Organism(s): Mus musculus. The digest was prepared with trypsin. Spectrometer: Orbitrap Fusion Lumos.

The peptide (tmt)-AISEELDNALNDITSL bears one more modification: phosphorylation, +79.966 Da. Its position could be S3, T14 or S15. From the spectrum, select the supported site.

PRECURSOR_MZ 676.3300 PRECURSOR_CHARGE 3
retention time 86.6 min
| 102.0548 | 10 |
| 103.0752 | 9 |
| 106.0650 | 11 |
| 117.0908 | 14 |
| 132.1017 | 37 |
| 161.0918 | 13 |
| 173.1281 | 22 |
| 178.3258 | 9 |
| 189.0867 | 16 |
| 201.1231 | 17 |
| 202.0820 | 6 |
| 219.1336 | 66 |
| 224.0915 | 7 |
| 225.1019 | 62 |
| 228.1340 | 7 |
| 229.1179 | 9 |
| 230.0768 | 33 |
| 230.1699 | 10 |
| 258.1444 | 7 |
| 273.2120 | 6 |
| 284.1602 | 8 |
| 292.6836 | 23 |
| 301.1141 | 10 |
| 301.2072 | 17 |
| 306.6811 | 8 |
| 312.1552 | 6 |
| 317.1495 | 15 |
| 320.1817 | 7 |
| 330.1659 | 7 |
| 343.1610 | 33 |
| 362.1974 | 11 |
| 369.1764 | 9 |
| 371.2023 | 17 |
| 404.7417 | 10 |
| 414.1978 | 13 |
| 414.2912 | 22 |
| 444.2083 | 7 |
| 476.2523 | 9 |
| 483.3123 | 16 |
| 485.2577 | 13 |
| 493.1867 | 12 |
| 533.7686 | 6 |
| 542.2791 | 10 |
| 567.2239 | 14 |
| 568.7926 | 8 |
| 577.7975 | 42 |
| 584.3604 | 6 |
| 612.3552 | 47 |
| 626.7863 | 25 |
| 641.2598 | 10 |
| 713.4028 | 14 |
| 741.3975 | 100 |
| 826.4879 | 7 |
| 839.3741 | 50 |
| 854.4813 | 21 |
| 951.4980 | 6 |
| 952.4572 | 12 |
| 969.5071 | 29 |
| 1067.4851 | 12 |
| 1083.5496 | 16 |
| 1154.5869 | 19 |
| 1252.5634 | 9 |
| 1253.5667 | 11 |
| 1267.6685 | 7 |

Fits S3, not T14: b5 at 839.3741, b6 at 952.4572 and b7 at 1067.4851. What is seen for y2 at 219.1336, b5 at 839.3741 and b7 at 1067.4851 fits S3 and does not fit S15. The site turns out to be S3: (tmt)-AIS(ph)EELDNALNDITSL.

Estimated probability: 99%
Labelled peaks: [(741.40, "b5-H3PO4"), (219.13, "y2"), (839.37, "b5"), (612.36, "b4-H3PO4"), (132.10, "y1"), (230.08, "internal DN"), (343.16, "internal LDN"), (969.51, "b7-H3PO4"), (414.29, "b2"), (854.48, "b6-H3PO4"), (1154.59, "b9-H3PO4"), (301.21, "b1"), (201.12, "y2-H2O"), (189.09, "internal TS"), (1083.55, "b8-H3PO4"), (483.31, "b3-H3PO4"), (161.09, "internal TS-CO"), (414.20, "internal LDNA"), (1067.49, "b7"), (952.46, "b6"), (1253.57, "b9 isotope"), (102.05, "imm(E)"), (230.17, "cleaved tag"), (301.11, "internal DNA"), (1252.56, "b9"), (229.12, "internal LD"), (1267.67, "b10-H3PO4"), (444.21, "internal NDIT"), (320.18, "y3"), (330.17, "internal DIT"), (228.13, "internal LN"), (273.21, "a1"), (202.08, "internal DN-CO"), (312.16, "internal DIT-H2O")]